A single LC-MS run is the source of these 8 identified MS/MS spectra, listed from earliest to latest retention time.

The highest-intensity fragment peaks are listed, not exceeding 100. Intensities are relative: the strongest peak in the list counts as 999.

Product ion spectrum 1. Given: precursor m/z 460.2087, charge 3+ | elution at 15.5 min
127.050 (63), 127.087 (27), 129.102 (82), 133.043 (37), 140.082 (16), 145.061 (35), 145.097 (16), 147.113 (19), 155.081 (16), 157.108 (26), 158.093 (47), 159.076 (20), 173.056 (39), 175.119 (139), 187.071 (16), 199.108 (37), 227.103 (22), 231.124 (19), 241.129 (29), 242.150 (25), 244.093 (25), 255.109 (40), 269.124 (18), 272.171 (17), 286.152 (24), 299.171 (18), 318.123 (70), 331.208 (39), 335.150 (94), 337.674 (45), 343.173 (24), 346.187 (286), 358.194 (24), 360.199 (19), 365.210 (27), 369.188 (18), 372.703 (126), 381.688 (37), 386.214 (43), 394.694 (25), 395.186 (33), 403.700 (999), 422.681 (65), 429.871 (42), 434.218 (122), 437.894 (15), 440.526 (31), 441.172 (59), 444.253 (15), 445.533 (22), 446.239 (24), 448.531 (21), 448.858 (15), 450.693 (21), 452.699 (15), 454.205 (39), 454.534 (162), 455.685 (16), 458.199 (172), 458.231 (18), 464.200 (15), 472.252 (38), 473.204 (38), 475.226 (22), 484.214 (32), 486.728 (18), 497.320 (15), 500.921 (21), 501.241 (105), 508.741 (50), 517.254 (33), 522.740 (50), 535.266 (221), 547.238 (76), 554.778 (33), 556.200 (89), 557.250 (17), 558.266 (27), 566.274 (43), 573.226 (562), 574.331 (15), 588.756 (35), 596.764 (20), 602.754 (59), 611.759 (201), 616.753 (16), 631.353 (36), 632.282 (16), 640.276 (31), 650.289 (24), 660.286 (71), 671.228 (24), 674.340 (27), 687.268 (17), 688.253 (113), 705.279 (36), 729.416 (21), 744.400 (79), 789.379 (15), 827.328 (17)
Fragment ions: {"175.119": "y1", "335.150": "y2", "434.218": "y3", "535.266": "y4", "346.187": "y5 2+", "403.700": "y6 2+", "547.238": "y9 2+", "611.759": "y10 2+", "286.152": "b2", "343.173": "b3", "458.199": "b4", "573.226": "b5", "688.253": "b6", "422.681": "b7 2+", "473.204": "b8 2+", "522.740": "b9 2+", "602.754": "b10 2+", "157.108": "y1-H2O", "158.093": "y1-NH3", "318.123": "y2-NH3", "517.254": "y4-H2O", "674.340": "y5-NH3", "337.674": "y5-NH3 2+", "394.694": "y6-H2O 2+", "395.186": "y6-NH3 2+", "452.699": "y7-NH3 2+", "269.124": "b2-NH3", "441.172": "b4-NH3", "556.200": "b5-NH3", "671.228": "b6-NH3", "827.328": "b7-NH3", "464.200": "b8-H2O 2+", "454.205": "precursor-H2O 3+", "454.534": "precursor-NH3 3+", "145.061": "int GD-CO", "159.076": "int EG-CO", "173.056": "int GD", "187.071": "int EG", "472.252": "int DRTV", "133.043": "imm. C(cam)"}
Possible peptides:
1. REGDDDRTVC[Carbamidomethyl]R - firm
Formula: C51H87N21O22S | Bonds covered: 10 of 10 | Protein match: Clusterin (CLU, P10909) | Neutral mass: 1377.604 Da | Residues the ladder does not order: none

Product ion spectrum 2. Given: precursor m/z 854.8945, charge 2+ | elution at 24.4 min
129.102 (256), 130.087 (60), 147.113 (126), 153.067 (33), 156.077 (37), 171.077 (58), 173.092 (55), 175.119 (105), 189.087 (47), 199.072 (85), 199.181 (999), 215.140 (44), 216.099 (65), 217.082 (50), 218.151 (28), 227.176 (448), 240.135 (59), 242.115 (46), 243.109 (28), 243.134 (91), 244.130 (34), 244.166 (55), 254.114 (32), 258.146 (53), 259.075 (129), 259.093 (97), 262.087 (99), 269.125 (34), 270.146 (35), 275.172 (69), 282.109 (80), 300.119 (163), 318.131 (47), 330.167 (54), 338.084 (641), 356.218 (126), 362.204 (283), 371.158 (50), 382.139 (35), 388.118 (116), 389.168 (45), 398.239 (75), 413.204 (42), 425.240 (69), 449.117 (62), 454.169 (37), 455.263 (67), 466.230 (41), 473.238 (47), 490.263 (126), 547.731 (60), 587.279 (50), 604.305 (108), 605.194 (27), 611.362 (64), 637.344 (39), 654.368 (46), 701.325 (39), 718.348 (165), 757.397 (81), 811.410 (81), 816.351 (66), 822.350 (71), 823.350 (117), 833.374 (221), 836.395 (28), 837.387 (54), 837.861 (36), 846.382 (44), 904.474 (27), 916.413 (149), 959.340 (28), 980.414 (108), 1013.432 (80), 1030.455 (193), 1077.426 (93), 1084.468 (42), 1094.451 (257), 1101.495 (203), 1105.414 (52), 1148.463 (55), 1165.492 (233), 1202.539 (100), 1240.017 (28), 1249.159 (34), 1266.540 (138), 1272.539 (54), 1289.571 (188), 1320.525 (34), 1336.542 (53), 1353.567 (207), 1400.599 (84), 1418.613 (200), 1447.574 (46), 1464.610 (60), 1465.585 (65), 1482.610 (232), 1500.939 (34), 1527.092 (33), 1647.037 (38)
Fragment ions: {"147.113": "y1", "275.172": "y2", "362.204": "y3", "490.263": "y4", "604.305": "y5", "718.348": "y6", "833.374": "y7", "980.414": "y8", "1094.451": "y9", "547.731": "y9 2+", "1165.492": "y10", "1266.540": "y11", "1353.567": "y12", "1482.610": "y13", "227.176": "b2", "356.218": "b3", "129.102": "y1-H2O", "130.087": "y1-NH3", "258.146": "y2-NH3", "473.238": "y4-NH3", "587.279": "y5-NH3", "701.325": "y6-NH3", "816.351": "y7-NH3", "916.413": "y8-CH4SO", "1030.455": "y9-CH4SO", "1077.426": "y9-NH3", "1101.495": "y10-CH4SO", "1148.463": "y10-NH3", "1202.539": "y11-CH4SO", "1289.571": "y12-CH4SO", "1336.542": "y12-NH3", "1418.613": "y13-CH4SO", "1464.610": "y13-H2O", "1465.585": "y13-NH3", "425.240": "b4-H2O", "199.181": "a2", "846.382": "precursor-NH3 2+", "171.077": "int ST-H2O", "173.092": "int TA", "189.087": "int ST", "199.072": "int ES-H2O", "215.140": "int IE-CO", "216.099": "int QS", "217.082": "int ES", "243.109": "int NQ", "243.134": "int IE", "262.087": "int NM[Oxidation]", "300.119": "int EST-H2O", "318.131": "int EST", "330.167": "int IES", "389.168": "int ESTA"}
Possible peptides:
1. LIESTANM[Oxidation]DNNQSQK - firm
Formula: C67H113N21O29S | Bonds covered: 13 of 14 | Protein match: Protein phosphatase 1 regulatory subunit 12A (PPP1R12A, O14974) | Neutral mass: 1707.774 Da | Residues the ladder does not order: none

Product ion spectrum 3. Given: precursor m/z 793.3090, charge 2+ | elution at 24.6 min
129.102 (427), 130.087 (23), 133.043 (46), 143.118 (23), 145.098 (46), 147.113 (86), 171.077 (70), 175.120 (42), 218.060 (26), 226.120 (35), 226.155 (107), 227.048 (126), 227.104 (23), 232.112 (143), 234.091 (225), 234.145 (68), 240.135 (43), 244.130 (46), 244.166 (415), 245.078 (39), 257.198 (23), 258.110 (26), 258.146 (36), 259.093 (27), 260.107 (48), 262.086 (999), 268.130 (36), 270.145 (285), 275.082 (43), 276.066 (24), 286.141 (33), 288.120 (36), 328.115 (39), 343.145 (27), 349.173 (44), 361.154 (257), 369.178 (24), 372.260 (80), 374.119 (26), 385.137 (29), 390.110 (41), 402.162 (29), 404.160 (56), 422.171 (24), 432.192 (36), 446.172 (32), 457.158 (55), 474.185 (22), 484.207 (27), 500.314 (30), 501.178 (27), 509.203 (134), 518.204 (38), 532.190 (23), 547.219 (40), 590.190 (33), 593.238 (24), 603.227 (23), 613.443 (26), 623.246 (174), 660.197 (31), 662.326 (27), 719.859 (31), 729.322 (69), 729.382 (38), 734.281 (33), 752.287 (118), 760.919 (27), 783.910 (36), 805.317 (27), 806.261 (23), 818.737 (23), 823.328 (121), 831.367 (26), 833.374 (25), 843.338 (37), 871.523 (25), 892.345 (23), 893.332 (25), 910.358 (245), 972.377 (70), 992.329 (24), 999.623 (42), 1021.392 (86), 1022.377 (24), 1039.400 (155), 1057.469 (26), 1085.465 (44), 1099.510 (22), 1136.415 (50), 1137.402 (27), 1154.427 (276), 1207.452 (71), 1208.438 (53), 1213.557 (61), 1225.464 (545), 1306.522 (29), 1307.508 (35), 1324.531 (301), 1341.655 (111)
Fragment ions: {"234.145": "y2", "349.173": "y3", "509.203": "y4", "623.246": "y5", "752.287": "y6", "823.328": "y7", "910.358": "y8", "1039.400": "y9", "1154.427": "y10", "1225.464": "y11", "1324.531": "y12", "262.086": "b2", "361.154": "b3", "432.192": "b4", "547.219": "b5", "734.281": "y6-H2O", "805.317": "y7-H2O", "892.345": "y8-H2O", "893.332": "y8-NH3", "1021.392": "y9-H2O", "1022.377": "y9-NH3", "1136.415": "y10-H2O", "1137.402": "y10-NH3", "1207.452": "y11-H2O", "1208.438": "y11-NH3", "1306.522": "y12-H2O", "1307.508": "y12-NH3", "343.145": "b3-H2O", "234.091": "a2", "232.112": "int C[Carbamidomethyl]V-CO", "244.130": "int DK", "245.078": "int DE", "260.107": "int C[Carbamidomethyl]V", "275.082": "int NC[Carbamidomethyl]", "276.066": "int C[Carbamidomethyl]D", "286.141": "int VAD", "288.120": "int ESA", "390.110": "int NC[Carbamidomethyl]D", "402.162": "int SAEN", "404.160": "int C[Carbamidomethyl]DK", "446.172": "int C[Carbamidomethyl]VAD", "518.204": "int NC[Carbamidomethyl]DK", "133.043": "imm. C(cam)"}
Possible peptides:
1. TC[Carbamidomethyl]VADESAENC[Carbamidomethyl]DKS - firm
Formula: C59H96N18O29S2 | Bonds covered: 11 of 13 | Protein match: Albumin (ALB, P02768) | Neutral mass: 1584.603 Da | Residues the ladder does not order: T1-C2, K13-S14

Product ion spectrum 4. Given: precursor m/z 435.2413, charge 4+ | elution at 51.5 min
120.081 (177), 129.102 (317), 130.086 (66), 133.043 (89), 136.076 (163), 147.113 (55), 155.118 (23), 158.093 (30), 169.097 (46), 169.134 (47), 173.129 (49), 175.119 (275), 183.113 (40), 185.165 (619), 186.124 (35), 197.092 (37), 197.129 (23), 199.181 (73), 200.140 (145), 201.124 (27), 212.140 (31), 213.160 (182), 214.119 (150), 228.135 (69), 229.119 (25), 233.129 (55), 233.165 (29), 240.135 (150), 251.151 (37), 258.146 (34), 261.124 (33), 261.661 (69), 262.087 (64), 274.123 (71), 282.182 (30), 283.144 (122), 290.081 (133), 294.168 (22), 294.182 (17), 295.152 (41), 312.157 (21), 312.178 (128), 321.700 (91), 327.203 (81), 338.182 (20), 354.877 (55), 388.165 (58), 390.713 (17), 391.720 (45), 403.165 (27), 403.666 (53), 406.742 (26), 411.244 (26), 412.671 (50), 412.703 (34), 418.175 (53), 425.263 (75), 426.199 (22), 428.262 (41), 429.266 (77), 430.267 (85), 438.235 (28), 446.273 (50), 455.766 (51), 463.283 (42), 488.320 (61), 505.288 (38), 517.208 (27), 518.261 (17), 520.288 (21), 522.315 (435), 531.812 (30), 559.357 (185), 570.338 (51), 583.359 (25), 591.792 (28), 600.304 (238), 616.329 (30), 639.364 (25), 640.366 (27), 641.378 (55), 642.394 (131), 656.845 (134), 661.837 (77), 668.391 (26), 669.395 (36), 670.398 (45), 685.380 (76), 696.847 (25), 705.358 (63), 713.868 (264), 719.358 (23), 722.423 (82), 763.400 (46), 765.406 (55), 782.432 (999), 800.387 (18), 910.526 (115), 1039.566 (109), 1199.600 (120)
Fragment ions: {"175.119": "y1", "312.178": "y2", "425.263": "y3", "522.315": "y4", "261.661": "y4 2+", "685.380": "y5", "782.432": "y6", "391.720": "y6 2+", "910.526": "y7", "455.766": "y7 2+", "1039.566": "y8", "520.288": "y8 2+", "1199.600": "y9", "600.304": "y9 2+", "656.845": "y10 2+", "438.235": "y10 3+", "713.868": "y11 2+", "763.400": "y12 2+", "213.160": "b2", "158.093": "y1-NH3", "294.168": "y2-H2O", "295.152": "y2-NH3", "505.288": "y4-NH3", "765.406": "y6-NH3", "591.792": "y9-NH3 2+", "705.358": "y11-NH3 2+", "185.165": "a2", "186.124": "int VN-CO", "200.140": "int NL-CO", "214.119": "int VN", "228.135": "int NL", "233.129": "int PY-CO", "240.135": "int EK-H2O", "251.151": "int LH", "258.146": "int EK", "261.124": "int PY", "262.087": "int C[Carbamidomethyl]E-CO", "274.123": "int LC[Carbamidomethyl]", "290.081": "int C[Carbamidomethyl]E", "327.203": "int LVN", "388.165": "int NLC[Carbamidomethyl]", "403.165": "int LC[Carbamidomethyl]E", "418.175": "int C[Carbamidomethyl]EK", "517.208": "int NLC[Carbamidomethyl]E", "518.261": "int EKPY", "133.043": "imm. C(cam)", "136.076": "imm. Y"}
Possible peptides:
1. VLVNLC[Carbamidomethyl]EKPYPLHR - firm
Formula: C79H128N22O20S | Bonds covered: 12 of 13 | Protein match: Legumain (LGMN, Q99538) | Neutral mass: 1736.936 Da | Residues the ladder does not order: V1-L2

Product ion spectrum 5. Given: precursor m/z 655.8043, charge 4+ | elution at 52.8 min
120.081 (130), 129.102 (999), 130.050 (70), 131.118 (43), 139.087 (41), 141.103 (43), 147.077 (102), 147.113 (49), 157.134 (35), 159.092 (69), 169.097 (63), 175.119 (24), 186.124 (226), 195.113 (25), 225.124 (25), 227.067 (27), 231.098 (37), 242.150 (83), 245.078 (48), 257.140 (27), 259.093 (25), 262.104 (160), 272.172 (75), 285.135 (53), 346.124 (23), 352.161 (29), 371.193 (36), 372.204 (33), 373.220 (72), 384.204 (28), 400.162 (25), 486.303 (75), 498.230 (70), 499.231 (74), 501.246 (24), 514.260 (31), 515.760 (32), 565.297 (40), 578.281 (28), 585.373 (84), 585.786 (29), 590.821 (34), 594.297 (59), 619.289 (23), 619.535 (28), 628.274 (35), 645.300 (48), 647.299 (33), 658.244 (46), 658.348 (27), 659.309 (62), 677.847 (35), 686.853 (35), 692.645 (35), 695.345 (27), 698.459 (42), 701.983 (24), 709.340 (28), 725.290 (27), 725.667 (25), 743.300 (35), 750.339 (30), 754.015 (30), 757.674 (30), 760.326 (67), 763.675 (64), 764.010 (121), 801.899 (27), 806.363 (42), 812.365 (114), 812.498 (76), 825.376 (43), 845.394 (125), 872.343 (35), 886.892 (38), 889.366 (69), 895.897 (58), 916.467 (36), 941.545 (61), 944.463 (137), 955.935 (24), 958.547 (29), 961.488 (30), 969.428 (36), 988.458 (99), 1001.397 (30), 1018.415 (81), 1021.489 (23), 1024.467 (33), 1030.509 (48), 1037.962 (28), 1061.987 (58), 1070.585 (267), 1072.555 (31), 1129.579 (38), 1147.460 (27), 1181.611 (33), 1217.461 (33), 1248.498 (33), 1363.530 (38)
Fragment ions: {"147.077": "y1", "262.104": "y2", "498.230": "y4", "645.300": "y5", "760.326": "y6", "889.366": "y7", "1018.415": "y8", "1147.460": "y9", "1248.498": "y10", "1363.530": "y11", "750.339": "y18 3+", "812.365": "y19 3+", "186.124": "b2", "372.204": "b3", "501.246": "b4", "1030.509": "b8", "515.760": "b8 2+", "1129.579": "b9", "565.297": "b9 2+", "686.853": "b11 2+", "801.899": "b13 2+", "988.458": "b16 2+", "659.309": "b16 3+", "1061.987": "b17 2+", "754.015": "b18 3+", "825.376": "b20 3+", "130.050": "y1-NH3", "245.078": "y2-NH3", "628.274": "y5-NH3", "743.300": "y6-NH3", "872.343": "y7-NH3", "169.097": "b2-NH3", "677.847": "b11-H2O 2+", "346.124": "int DTE", "352.161": "int HVD", "384.204": "int FHV", "400.162": "int DFH", "499.231": "int DFHV", "120.081": "imm. F", "159.092": "imm. W"}
Possible peptides:
1. GKWERPFEVKDTEEEDFHVDQ - firm
Formula: C116H166N30O40 | Bonds covered: 16 of 20 | Protein match: Alpha-1-antitrypsin (SERPINA1, P01009) | Neutral mass: 2619.188 Da | Residues the ladder does not order: G1-K2, R5-E8

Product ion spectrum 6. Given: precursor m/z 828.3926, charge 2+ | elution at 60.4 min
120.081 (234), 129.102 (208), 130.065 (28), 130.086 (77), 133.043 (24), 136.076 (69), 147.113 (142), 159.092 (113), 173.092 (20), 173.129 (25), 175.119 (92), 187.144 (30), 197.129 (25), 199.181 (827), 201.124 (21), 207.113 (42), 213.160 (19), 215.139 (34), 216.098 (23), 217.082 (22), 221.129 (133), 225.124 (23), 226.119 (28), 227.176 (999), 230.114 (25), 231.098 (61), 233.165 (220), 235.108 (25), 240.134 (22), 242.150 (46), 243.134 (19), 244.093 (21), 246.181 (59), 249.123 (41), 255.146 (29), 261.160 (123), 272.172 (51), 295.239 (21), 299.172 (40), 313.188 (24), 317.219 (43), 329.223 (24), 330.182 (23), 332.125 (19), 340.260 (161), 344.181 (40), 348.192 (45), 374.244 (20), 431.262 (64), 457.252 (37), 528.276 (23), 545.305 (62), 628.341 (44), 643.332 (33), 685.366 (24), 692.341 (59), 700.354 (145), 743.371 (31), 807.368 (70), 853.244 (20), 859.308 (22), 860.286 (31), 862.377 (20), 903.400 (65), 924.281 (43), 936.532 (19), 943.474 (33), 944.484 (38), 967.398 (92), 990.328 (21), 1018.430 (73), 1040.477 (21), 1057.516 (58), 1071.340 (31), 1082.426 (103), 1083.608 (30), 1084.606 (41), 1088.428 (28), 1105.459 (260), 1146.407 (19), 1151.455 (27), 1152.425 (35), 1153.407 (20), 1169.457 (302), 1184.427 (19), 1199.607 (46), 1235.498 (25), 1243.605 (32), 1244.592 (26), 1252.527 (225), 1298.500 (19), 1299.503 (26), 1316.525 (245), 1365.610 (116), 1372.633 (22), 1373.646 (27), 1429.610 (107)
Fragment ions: {"147.113": "y1", "246.181": "y2", "317.219": "y3", "431.262": "y4", "545.305": "y5", "692.341": "y6", "807.368": "y7", "967.398": "y8", "1082.426": "y9", "1169.457": "y10", "1316.525": "y11", "1429.610": "y12", "227.176": "b2", "340.260": "b3", "129.102": "y1-H2O", "130.086": "y1-NH3", "528.276": "y5-NH3", "628.341": "y6-CH4SO", "743.371": "y7-CH4SO", "903.400": "y8-CH4SO", "1018.430": "y9-CH4SO", "1105.459": "y10-CH4SO", "1151.455": "y10-H2O", "1152.425": "y10-NH3", "1252.527": "y11-CH4SO", "1299.503": "y11-NH3", "1365.610": "y12-CH4SO", "199.181": "a2", "207.113": "int FS-CO", "233.165": "int IF-CO", "235.108": "int FS", "261.160": "int IF", "330.182": "int IFS-H2O", "348.192": "int IFS", "374.244": "int IIF", "120.081": "imm. F", "133.043": "imm. C(cam)"}
Possible peptides:
1. LIIFSDC[Carbamidomethyl]DM[Oxidation]NNAVK - firm
Formula: C70H114N18O24S2 | Bonds covered: 12 of 13 | Protein match: 4-trimethylaminobutyraldehyde dehydrogenase (ALDH9A1, P49189) | Neutral mass: 1654.771 Da | Residues the ladder does not order: none

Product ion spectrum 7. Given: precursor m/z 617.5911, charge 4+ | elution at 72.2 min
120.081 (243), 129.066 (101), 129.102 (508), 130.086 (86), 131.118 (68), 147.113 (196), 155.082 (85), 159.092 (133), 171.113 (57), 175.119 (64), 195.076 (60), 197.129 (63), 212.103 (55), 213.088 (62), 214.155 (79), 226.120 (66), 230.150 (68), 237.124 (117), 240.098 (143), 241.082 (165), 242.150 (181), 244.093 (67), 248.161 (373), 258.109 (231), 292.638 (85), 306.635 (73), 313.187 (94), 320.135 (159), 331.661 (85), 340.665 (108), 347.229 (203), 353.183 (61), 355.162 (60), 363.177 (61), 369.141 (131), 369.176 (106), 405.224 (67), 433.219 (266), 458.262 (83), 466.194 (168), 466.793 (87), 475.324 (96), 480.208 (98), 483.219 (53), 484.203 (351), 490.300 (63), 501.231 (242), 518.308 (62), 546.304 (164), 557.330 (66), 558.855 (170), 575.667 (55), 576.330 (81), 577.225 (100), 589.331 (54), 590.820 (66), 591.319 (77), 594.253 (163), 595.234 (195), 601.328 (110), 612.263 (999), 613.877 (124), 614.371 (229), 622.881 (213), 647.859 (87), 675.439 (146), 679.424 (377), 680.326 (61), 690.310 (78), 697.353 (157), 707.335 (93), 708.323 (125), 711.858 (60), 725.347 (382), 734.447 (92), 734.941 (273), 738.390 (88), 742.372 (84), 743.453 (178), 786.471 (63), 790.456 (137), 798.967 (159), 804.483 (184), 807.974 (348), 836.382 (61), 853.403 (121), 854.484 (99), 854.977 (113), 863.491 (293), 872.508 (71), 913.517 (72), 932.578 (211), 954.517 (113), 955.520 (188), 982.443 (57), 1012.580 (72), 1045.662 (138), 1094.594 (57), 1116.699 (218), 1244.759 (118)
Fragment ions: {"147.113": "y1", "248.161": "y2", "347.229": "y3", "475.324": "y4", "675.439": "y6", "804.483": "y7", "932.578": "y8", "466.793": "y8 2+", "1045.662": "y9", "1116.699": "y10", "558.855": "y10 2+", "1244.759": "y11", "622.881": "y11 2+", "679.424": "y12 2+", "743.453": "y13 2+", "807.974": "y14 2+", "241.082": "b2", "369.176": "b3", "484.203": "b4", "612.263": "b5", "306.635": "b5 2+", "725.347": "b6", "363.177": "b6 2+", "853.403": "b7", "982.443": "b8", "129.102": "y1-H2O", "130.086": "y1-NH3", "230.150": "y2-H2O", "786.471": "y7-H2O", "613.877": "y11-H2O 2+", "614.371": "y11-NH3 2+", "734.447": "y13-H2O 2+", "734.941": "y13-NH3 2+", "798.967": "y14-H2O 2+", "863.491": "y15-NH3 2+", "466.194": "b4-H2O", "594.253": "b5-H2O", "595.234": "b5-NH3", "707.335": "b6-H2O", "708.323": "b6-NH3", "836.382": "b7-NH3", "483.219": "b8-NH3 2+", "213.088": "a2", "697.353": "a6", "214.155": "int QL-CO", "240.098": "int QE-H2O", "242.150": "int QL", "244.093": "int DQ", "258.109": "int QE", "313.187": "int LQA", "458.262": "int LKES", "501.231": "int EKDQ"}
Possible peptides:
1. [Gln->pyro-Glu]-QEKDQLQEQLQALKESLKVTK - firm
Formula: C107H183N29O37 | Bonds covered: 18 of 20 | Protein match: Nuclear mitotic apparatus protein 1 (NUMA1, Q14980) | Neutral mass: 2466.335 Da | Residues the ladder does not order: Q1-E2, S16-L17

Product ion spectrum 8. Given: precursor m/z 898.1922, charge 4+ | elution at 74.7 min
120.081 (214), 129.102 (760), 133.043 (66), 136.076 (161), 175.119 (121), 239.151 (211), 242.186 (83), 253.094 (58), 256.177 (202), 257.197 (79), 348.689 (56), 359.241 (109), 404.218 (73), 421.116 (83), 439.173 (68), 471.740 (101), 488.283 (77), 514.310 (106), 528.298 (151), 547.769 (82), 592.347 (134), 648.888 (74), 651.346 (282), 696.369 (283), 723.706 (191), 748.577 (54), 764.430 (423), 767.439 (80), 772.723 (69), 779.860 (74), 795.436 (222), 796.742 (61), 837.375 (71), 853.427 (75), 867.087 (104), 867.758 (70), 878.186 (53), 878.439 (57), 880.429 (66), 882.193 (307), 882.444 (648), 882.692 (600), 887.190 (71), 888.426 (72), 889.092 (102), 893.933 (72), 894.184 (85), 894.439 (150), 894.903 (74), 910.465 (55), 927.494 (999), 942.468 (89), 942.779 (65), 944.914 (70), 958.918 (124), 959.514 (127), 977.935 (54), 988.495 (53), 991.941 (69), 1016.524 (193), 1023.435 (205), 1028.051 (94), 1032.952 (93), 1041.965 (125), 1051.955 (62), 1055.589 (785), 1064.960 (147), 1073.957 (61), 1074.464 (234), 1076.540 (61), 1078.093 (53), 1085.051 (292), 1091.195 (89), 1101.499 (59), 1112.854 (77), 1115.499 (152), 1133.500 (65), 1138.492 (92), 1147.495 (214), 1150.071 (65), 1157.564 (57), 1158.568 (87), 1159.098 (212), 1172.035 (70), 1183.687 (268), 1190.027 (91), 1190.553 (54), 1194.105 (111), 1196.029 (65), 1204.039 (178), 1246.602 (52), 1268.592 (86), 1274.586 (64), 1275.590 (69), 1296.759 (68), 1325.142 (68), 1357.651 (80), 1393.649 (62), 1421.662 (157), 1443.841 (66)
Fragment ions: {"175.119": "y1", "359.241": "y3", "488.283": "y4", "651.346": "y5", "764.430": "y6", "927.494": "y7", "1055.589": "y8", "528.298": "y8 2+", "1183.687": "y9", "592.347": "y9 2+", "1296.759": "y10", "648.888": "y10 2+", "1443.841": "y11", "1016.524": "y16 2+", "1085.051": "y17 2+", "723.706": "y17 3+", "772.723": "y18 3+", "1194.105": "y19 2+", "256.177": "b2", "696.369": "b6", "348.689": "b6 2+", "795.436": "b7", "942.468": "b8", "471.740": "b8 2+", "1274.586": "b11", "1421.662": "b12", "779.860": "b13 2+", "837.375": "b14 2+", "958.918": "b16 2+", "1023.435": "b17 2+", "1073.957": "b18 2+", "1147.495": "b19 2+", "1204.039": "b20 2+", "888.426": "b22 3+", "942.779": "b23 3+", "910.465": "y7-NH3", "1076.540": "y17-NH3 2+", "1150.071": "y18-NH3 2+", "239.151": "b2-NH3", "120.081": "b2-NH3 2+", "1357.651": "b12-CH4SO", "1064.960": "b18-H2O 2+", "1138.492": "b19-H2O 2+", "767.439": "a7", "882.193": "precursor-CH4SO 4+", "893.933": "precursor-NH3 4+", "242.186": "int LK", "253.094": "int HD", "257.197": "int KK", "133.043": "imm. C(cam)", "136.076": "imm. Y", "882.444": "precursor-CH4SO 4+ 13C", "882.692": "precursor-CH4SO 4+ 13C2", "894.184": "precursor-NH3 4+ 13C", "894.439": "precursor-NH3 4+ 13C2", "1275.590": "b11 13C"}
Possible peptides:
1. VRPEVDVM[Oxidation]C[Carbamidomethyl]TAFHDNEETFLKKYLYEIAR - firm
Formula: C160H245N41O49S2 | Bonds covered: 21 of 28 | Protein match: Albumin (ALB, P02768) | Neutral mass: 3588.740 Da | Residues the ladder does not order: V1-R2, P3-D6, C9-T10, N15-E16, I27-A28

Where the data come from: Sample organism: Homo sapiens. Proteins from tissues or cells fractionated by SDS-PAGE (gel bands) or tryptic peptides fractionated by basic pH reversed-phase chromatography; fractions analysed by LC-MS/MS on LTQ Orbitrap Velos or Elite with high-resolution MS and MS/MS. Recorded for this sample: clinical group: histologically normal; time: fetal; material: gut; extract: basic reversed-phase peptide fractionation; method: basic reversed-phase fractionation, LTQ Orbitrap Elite; fraction: 01. Ion dissociation was performed by HCD.